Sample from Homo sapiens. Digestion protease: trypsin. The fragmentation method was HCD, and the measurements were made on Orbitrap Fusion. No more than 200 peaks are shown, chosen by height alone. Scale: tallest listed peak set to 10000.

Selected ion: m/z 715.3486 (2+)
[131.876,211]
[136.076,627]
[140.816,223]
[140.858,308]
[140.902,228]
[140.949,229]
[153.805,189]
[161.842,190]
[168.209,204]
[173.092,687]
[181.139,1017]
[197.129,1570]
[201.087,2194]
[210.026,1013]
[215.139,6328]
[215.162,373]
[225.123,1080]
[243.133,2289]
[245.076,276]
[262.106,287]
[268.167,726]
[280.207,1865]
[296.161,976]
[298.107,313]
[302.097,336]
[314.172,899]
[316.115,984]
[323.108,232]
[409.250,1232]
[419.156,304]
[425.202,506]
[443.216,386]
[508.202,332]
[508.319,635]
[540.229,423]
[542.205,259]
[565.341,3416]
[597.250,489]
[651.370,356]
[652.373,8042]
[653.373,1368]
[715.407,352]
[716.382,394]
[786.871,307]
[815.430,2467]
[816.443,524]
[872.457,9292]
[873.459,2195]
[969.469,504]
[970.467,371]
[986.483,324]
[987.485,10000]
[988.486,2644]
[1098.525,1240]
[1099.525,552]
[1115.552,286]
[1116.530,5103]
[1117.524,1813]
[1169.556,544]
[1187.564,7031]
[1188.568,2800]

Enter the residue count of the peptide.
It has 13 residues.

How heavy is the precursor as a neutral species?
M = (m/z − 1.00728) × 2 = 1428.683 Da.

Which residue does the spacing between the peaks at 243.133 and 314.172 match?
Gap 71.039: alanine (A), residue mass 71.037.

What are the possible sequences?
ELAEDGYSGVEVR(+6)
Confidence in the match: very high, 99%

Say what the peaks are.
136.076 Imm-Y; 173.092 int(AE-CO); 181.139 y1; 201.087 int(AE); 215.139 a2; 225.123 b2-H2O; 243.133 b2; 245.076 int(ED); 280.207 y2; 296.161 b3-H2O; 302.097 int(EDG); 314.172 b3; 316.115 int(AED); 409.250 y3; 425.202 b4-H2O; 443.216 b4; 508.319 y4; 540.229 b5-H2O; 565.341 y5; 597.250 b6-H2O; 652.373 y6; 653.373 y6 M+1; 815.430 y7; 872.457 y8; 873.459 y8 M+1; 969.469 y9-H2O; 970.467 y9-H2O M+1; 987.485 y9; 988.486 y9 M+1; 1098.525 y10-H2O; 1099.525 y10-H2O M+1; 1116.530 y10; 1117.524 y10 M+1; 1169.556 y11-H2O; 1187.564 y11; 1188.568 y11 M+1

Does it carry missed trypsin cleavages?
Zero missed sites.

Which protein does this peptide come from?
Small ribosomal subunit protein uS3 (RPS3, P23396), residues 28 to 40.